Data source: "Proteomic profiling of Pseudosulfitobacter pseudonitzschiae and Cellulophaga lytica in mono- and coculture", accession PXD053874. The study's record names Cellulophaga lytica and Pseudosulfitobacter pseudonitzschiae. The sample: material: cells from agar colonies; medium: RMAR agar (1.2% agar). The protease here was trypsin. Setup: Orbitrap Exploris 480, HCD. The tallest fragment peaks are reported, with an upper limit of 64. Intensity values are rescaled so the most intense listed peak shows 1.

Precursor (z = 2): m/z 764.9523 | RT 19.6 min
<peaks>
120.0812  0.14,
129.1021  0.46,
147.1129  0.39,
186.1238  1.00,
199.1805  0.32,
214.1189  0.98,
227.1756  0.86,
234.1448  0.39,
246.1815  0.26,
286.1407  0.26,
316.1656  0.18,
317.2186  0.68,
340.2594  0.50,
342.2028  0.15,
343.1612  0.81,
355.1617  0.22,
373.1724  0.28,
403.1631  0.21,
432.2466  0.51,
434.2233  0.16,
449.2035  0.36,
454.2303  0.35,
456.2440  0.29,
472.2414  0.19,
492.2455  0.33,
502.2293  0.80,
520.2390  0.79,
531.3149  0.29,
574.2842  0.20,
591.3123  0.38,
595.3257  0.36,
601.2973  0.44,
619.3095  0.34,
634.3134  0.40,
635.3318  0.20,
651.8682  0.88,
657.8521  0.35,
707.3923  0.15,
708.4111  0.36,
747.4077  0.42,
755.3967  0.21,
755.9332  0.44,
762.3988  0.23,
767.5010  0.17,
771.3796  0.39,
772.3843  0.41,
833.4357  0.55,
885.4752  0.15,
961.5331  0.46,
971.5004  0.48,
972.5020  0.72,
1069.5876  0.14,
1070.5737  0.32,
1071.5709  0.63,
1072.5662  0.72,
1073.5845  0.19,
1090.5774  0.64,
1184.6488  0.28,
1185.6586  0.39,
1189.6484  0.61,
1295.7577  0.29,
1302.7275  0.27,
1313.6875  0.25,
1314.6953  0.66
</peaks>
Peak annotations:
129.1021 → y1-H2O
147.1129 → y1
199.1805 → a2
227.1756 → b2
234.1448 → y2
340.2594 → b3
342.2028 → internal IVE
434.2233 → y4
595.3257 → y11(2+)
651.8682 → y12(2+)
708.4111 → y13(2+)
762.3988 → y7
767.5010 → b7
833.4357 → y8
961.5331 → y9
1072.5662 → y10-H2O
1090.5774 → y10
1189.6484 → y11
1295.7577 → b12
1302.7275 → y12
Match: ILIVEKAKAEAESK (99%)
Calculated monoisotopic mass: 1527.8872 Da | Error: +1.9 ppm | Bond coverage: 10 of 13 | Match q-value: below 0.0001 | Source protein: Band 7 protein (Celly_1324, F0RHB0) | Organism: Cellulophaga lytica | Precursor neutral mass: 1527.890 Da | Order not fixed by the main ion series: K8-E10, A11-E12